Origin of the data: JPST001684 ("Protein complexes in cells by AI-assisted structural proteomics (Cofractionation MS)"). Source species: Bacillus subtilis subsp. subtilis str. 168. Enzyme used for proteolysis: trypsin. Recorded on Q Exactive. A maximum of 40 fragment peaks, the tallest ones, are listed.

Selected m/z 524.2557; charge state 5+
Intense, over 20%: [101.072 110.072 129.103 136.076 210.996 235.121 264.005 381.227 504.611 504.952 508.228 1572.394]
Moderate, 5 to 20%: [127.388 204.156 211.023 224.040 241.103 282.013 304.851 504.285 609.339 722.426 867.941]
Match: RGM[Oxidation]M[Oxidation]TTVHSYTNDQQILDLPHK 60%
Measured neutral mass: 2616.242 Da
Interpreted peaks:
  381.227 y3
  110.072 imm(H)
  101.072 imm(Q)
  136.076 imm(Y)
  508.228 b9-H2O++
  129.103 y1-H2O
  609.339 y5
  722.426 y6